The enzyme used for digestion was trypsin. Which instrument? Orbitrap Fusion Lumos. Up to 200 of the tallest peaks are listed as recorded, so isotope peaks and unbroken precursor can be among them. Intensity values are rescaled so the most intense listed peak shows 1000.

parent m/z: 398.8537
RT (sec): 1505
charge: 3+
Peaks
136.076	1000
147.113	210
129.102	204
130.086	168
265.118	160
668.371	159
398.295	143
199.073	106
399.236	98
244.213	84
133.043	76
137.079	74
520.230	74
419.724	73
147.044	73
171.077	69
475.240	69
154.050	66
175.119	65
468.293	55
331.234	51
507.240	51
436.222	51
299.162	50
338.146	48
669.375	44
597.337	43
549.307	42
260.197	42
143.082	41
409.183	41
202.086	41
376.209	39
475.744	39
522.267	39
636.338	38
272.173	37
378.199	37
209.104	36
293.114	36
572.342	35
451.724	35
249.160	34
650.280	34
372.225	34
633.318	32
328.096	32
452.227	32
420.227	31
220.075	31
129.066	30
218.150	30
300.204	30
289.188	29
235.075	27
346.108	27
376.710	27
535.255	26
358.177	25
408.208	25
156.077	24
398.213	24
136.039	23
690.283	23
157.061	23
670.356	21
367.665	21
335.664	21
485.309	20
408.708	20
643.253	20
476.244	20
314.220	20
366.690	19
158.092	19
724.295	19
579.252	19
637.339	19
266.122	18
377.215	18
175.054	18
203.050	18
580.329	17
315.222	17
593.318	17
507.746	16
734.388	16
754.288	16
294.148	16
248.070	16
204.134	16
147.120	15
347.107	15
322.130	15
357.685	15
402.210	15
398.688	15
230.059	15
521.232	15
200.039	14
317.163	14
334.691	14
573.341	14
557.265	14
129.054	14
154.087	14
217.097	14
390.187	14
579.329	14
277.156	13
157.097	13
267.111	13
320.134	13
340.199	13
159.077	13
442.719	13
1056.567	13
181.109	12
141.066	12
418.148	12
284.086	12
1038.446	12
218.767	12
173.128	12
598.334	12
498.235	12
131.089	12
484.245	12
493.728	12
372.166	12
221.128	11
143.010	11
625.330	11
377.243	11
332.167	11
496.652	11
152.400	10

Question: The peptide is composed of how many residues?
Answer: Length: 10 residues.

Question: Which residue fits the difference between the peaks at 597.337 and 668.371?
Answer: Between the peaks lies a gap of 71.034, matching alanine (A), for which the residue mass is 71.037.

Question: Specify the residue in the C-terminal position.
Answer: The residue is lysine (K).

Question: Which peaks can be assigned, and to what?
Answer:
  147.113 y1+
  260.197 y2+
  331.234 y3+
  468.293 y4+
  597.337 y5+
  668.371 y6+
  334.691 y6++
  408.208 y7++
  451.724 y8++
  293.114 b2+
  129.102 y1-H2O+
  130.086 y1-NH3+
  579.329 y5-H2O+
  376.209 y7-CH4SO++
  419.724 y8-CH4SO++
  442.719 y8-H2O++
  507.240 y9-H2O++
  265.118 a2+
  181.109 int. HA-CO
  209.104 int. HA
  235.075 int. SM[Oxidation]
  267.111 int. EH
  320.134 int. AEH-H2O
  338.146 int. AEH
  409.183 int. AEHA
  136.076 imm Y
  131.089 y1-NH3+ isotope
  137.079 imm Y isotope
  266.122 a2+ isotope
  376.710 y7-CH4SO++ isotope
  377.215 y7-CH4SO++ 2nd isotope
  408.708 y7++ isotope
  420.227 y8-CH4SO++ isotope
  452.227 y8++ isotope
  507.746 y9-H2O++ isotope
  598.334 y5+ isotope
  669.375 y6+ isotope

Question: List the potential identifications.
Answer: YESM[Oxidation]AEHALK
Estimated probability: 99%
Other contenders: none found
Further peaks fit a co-eluting peptide: C[Carbamidomethyl]SIM[Oxidation]AAK, charge 2, m/z 398.69; its peaks: y2+ 218.150, b2+ 248.070, y3+ 289.188, y4+ 436.222, y5+ 549.307, y6+ 636.338